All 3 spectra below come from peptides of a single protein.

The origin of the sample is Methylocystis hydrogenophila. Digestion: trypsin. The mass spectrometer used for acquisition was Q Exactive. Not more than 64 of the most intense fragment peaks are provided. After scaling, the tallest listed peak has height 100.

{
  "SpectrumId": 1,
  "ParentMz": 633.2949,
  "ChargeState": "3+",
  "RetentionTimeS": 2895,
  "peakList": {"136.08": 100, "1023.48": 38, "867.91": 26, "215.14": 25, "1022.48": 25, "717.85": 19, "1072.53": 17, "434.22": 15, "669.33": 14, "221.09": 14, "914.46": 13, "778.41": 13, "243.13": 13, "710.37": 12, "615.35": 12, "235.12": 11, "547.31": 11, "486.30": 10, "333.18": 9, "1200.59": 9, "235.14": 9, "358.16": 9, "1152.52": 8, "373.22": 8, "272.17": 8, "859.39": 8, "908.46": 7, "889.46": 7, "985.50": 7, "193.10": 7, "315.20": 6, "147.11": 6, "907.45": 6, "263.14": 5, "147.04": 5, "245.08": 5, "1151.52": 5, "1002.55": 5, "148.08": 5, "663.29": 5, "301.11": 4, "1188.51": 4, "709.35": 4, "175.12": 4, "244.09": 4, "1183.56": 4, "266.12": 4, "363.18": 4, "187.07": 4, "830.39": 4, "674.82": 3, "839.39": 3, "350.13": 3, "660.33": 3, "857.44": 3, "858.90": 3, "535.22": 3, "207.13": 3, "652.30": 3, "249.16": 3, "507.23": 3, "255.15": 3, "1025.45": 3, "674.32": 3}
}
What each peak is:
  147.11 y1 +K
  333.18 y3 +GE
  434.22 y4 +T
  547.31 y5 +L
  710.37 y6 +Y
  857.44 y7 +F
  914.46 y8 +G
  985.50 y9 +A
  1072.53 y10 +S
  1200.59 y11 +Q
  669.33 y12^2 +H
  717.85 y13^2 +P
  839.39 y15^2 +EN
  867.91 y16^2 +G
  221.09 b2 +YG
  350.13 b3 +E
  1188.51 b11
  1183.56 y11-17
  709.35 y13-17^2
  830.39 y15-18^2
  858.90 y16-18^2
  859.39 y16-17^2
  193.10 a2
  187.07 int(GE)
  207.13 int(PH-28)
  215.14 int(LT)
  235.12 int(PH)
  244.09 int(EN)
  266.12 int(HQ)
  301.11 int(GEN)
  363.18 int(PHQ)
  136.08 Y immonium
Ranking:
1) YGENPHQSAGFYLTGEK	99%

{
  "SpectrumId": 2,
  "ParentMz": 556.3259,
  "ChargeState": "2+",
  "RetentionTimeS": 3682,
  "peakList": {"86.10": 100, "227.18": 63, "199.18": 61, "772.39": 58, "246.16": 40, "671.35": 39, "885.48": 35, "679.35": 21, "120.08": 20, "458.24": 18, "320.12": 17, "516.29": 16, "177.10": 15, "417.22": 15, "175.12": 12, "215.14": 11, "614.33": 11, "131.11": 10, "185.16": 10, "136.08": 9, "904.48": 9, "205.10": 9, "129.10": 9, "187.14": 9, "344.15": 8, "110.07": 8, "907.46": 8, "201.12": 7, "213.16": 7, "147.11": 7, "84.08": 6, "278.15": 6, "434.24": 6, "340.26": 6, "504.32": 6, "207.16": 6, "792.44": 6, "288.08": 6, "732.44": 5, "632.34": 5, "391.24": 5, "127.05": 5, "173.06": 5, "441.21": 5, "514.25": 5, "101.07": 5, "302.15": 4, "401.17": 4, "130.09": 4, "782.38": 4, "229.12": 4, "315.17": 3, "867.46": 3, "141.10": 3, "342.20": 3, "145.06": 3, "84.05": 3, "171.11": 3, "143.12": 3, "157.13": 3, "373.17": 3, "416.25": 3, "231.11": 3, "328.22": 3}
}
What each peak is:
  175.12 y1 +R
  246.16 y2 +A
  458.24 y4 +PD
  614.33 y6 +GV
  671.35 y7 +G
  772.39 y8 +T
  885.48 y9 +L
  227.18 b2 +LL
  340.26 b3 +L
  441.21 y4-17
  867.46 y9-18
  434.24 y9-18^2
  199.18 a2
  187.14 int(LT-28)
  215.14 int(LT)
  315.17 int(TGGV)
  328.22 int(LLT)
  86.10 L/I immonium
Ranking:
1) LLLTGGVPDAR	99%

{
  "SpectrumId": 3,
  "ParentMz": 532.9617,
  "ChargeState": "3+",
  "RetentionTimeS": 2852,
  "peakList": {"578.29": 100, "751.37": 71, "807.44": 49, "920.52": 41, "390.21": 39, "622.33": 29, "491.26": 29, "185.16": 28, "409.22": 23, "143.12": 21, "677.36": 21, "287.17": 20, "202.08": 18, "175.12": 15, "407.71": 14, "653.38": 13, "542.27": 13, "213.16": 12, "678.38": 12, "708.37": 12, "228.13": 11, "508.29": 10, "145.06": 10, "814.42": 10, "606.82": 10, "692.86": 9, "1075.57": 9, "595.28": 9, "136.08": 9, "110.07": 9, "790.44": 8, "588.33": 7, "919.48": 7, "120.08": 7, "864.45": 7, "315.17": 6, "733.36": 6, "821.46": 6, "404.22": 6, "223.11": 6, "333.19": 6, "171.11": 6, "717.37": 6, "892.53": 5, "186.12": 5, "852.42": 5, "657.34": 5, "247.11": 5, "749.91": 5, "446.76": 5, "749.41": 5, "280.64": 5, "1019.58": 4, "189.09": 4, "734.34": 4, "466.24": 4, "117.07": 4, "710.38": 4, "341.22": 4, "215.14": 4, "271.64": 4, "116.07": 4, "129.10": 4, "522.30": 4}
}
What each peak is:
  175.12 y1 +R
  333.19 y3 +GT
  390.21 y4 +G
  491.26 y5 +T
  578.29 y6 +S
  677.36 y7 +V
  790.44 y8 +L
  919.48 y9 +E
  1075.57 y11 +GV
  606.82 y12^2 +H
  657.34 y13^2 +T
  692.86 y14^2 +A
  749.41 y15^2 +L
  213.16 b2 +VL
  522.30 b5 +ATH
  807.44 b8 +GVE
  404.22 b8^2
  920.52 b9 +L
  280.64 y6-18^2
  185.16 a2
  892.53 a9
  189.09 int(ST)
  110.07 H immonium
  749.91 y15^2 M+1
Ranking:
1) VLATHGVELVSTGGTR	99%

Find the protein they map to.
Bifunctional purine biosynthesis protein PurH (purH, A0ABX6ELY2, Methylocystis rosea).

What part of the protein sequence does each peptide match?
VLATHGVELVSTGGTR (27-42), YGENPHQSAGFYLTGEK (220-236), LLLTGGVPDAR (357-367).

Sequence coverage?
Together they cover 44 out of 530 residues (8%).